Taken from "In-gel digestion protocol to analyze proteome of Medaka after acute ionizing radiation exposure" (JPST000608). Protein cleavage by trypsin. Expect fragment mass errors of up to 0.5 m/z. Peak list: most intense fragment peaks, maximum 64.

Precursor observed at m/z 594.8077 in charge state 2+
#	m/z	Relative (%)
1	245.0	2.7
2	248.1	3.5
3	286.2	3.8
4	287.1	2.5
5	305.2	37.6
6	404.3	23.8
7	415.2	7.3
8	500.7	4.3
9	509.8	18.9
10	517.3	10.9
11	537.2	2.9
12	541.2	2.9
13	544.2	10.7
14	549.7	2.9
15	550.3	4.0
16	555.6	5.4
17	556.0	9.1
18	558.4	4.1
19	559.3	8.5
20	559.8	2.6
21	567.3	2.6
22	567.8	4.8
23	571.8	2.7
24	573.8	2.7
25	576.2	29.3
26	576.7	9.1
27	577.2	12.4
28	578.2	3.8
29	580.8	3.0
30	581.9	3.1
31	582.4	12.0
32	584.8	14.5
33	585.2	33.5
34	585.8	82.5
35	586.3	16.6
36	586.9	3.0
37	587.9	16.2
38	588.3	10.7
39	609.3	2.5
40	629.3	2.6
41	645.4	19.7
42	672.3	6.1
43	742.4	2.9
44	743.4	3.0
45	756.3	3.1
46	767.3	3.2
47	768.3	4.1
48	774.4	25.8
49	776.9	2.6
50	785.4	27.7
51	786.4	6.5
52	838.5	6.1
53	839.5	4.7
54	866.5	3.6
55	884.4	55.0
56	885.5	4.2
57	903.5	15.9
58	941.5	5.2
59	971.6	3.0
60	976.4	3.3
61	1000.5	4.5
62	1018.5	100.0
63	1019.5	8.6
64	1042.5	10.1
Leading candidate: AVDEEQIVGTK - 0.99
Mods: none
Precursor error: -2.1 ppm
Explained intensity: 66%
Backbone bonds with an ion: 10 of 10
Fragment annotation: y9 (1018.5), p-18^2 (585.8), b8 (884.4), y3 (305.2), b7 (785.4), y7 (774.4), y4 (404.3), y6 (645.4), y9^2 (509.8), y8 (903.5), y5 (517.3), b5 (544.2), b10 (1042.5), y9 isotope (1019.5), y10^2 (559.3), b4 (415.2), b7 isotope (786.4), b6 (672.3), b9 (941.5), y9-18 (1000.5), b7-17 (768.3), b3 (286.2), b8-18 (866.5), y2 (248.1), b7-18 (767.3), y7-18 (756.3)